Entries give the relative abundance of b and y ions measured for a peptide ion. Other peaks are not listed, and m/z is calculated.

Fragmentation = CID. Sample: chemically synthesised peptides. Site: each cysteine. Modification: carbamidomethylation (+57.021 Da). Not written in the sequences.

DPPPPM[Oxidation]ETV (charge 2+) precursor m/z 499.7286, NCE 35
213.0870	134	b2
219.1339	223	y2
310.1397	75	b3
348.1765	158	y3
407.1925	179	b4
504.2453	13	b5
592.2647	103	y5
651.2807	225	b6
689.3174	76	y6
780.3232	451	b7
786.3702	93	y7
881.3710	999	b8

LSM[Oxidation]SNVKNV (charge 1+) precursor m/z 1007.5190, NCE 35
348.1588	19	b3
360.2242	226	y3
435.1908	27	b4
459.2926	106	y4
549.2337	297	b5
573.3355	106	y5
648.3021	999	b6
660.3675	190	y6
776.3971	306	b7
807.4029	236	y7
890.4400	771	b8
894.4349	103	y8

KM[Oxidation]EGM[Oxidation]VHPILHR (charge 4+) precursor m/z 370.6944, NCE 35
142.4255	1	y3^3
156.5926	17	y2^2
175.1190	97	y1
180.1202	3	y4^3
203.0938	3	b3^2
212.4711	13	y5^3
213.1346	15	y3^2
231.6045	6	b4^2
258.1574	31	y6^3
276.1376	23	b2
282.4597	18	b7^3
291.1802	49	y7^3
305.1222	18	b5^2
312.1779	133	y2
314.8106	6	b8^3
318.2030	153	y5^2
340.1920	26	y8^3
354.6564	999	b6^2
359.1992	192	y9^3
386.7325	52	y6^2
390.2000	10	b10^3
402.2134	15	y10^3
405.1802	31	b3
423.1859	44	b7^2
425.2619	71	y3
435.8863	87	b11^3
436.2667	87	y7^2
451.2252	160	y11^3
462.2017	230	b4
509.7844	25	y8^2
528.2543	107	b9^2
538.2951	78	y9^2
538.3460	78	y4
584.7963	17	b10^2
602.8164	14	y10^2
609.2371	11	b5
635.3987	45	y5
653.3257	2	b11^2
676.3341	1	y11^2
708.3055	4	b6
772.4576	1	y6
845.3644	1	b7
871.5261	1	y7

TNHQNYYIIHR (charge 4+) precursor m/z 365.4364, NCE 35
156.5926	18	y2^2
175.1190	55	y1
177.0820	15	b3^2
180.1202	1	y4^3
213.1346	49	y3^2
216.0979	27	b2
234.4746	19	y5^3
241.1113	17	b4^2
269.6766	136	y4^2
288.8291	119	y6^3
298.1328	49	b5^2
312.1779	233	y2
326.8434	46	y7^3
351.2083	999	y5^2
379.6645	52	b6^2
415.2159	267	y9^3
425.2619	300	y3
432.7400	474	y6^2
453.2302	936	y10^3
461.1961	81	b7^2
481.2154	65	b4
489.7614	77	y7^2
517.7382	39	b8^2
538.3460	114	y4
553.7907	46	y8^2
574.2802	8	b9^2
595.2583	42	b5
622.3202	2	y9^2
701.4093	16	y5
758.3217	3	b6
864.4727	2	y6
921.3849	9	b7
1034.4690	2	b8

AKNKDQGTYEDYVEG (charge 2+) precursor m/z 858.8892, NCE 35
304.1503	19	y3
314.1823	15	b3
422.2196	6	b8^2
442.2773	60	b4
467.2137	59	y4
503.7513	5	b9^2
557.3042	137	b5
568.2725	31	b10^2
582.2406	20	y5
625.7860	80	b11^2
685.3628	141	b6
702.3017	5	y12^2
707.3177	192	b12^2
711.2832	42	y6
742.3842	186	b7
756.8519	999	b13^2
759.3232	22	y13^2
821.3732	874	b14^2
823.3707	89	y14^2
843.4319	108	b8
874.3465	31	y7
975.3942	12	y8
1006.4952	128	b9
1032.4156	28	y9
1135.5378	202	b10
1160.4742	214	y10
1250.5648	305	b11
1275.5012	28	y11
1403.5962	18	y12
1413.6281	86	b12
1512.6965	32	b13
1517.6390	58	y13

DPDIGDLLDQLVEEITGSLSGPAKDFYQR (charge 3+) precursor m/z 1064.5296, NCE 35
328.1139	41	b3
441.1980	34	b4
464.2378	1	y7^2
498.2195	27	b5
512.7642	2	y8^2
541.2749	3	y9^2
584.7909	6	y10^2
613.2464	33	b6
613.3093	33	y4
641.3329	5	y11^2
684.8489	5	y12^2
713.3597	20	y13^2
726.3304	69	b7
728.3362	10	y5
763.8835	21	y14^2
820.4255	22	y15^2
839.4146	76	b8
856.4312	6	y6
884.9468	14	y16^2
927.4683	3	y7
949.4681	68	y17^2
954.4415	23	b9
999.0024	89	y18^2
1024.5210	10	y8
1055.5444	35	y19^2
1081.5425	11	y9
1082.5000	13	b10
1119.5737	94	y20^2
1168.5746	19	y10
1177.0872	345	y21^2
1195.5841	18	b11
1232.6263	1	b24^2
1233.6292	338	y22^2
1281.6586	12	y11
1290.1398	176	b25^2
1290.1713	176	y23^2
1294.6525	20	b12
1347.6847	142	y24^2
1363.6740	1	b26^2
1368.6907	6	y12
1376.1954	999	y25^2
1423.6951	7	b13
1425.7122	5	y13
1432.7374	92	y26^2
1490.2510	40	y27^2
1509.2350	4	b28^2
1526.7598	1	y14
1538.7773	1	y28^2
1552.7377	2	b14
1639.8439	3	y15
1665.8218	5	b15
1766.8695	3	b16
1768.8865	2	y16
1910.9230	1	b18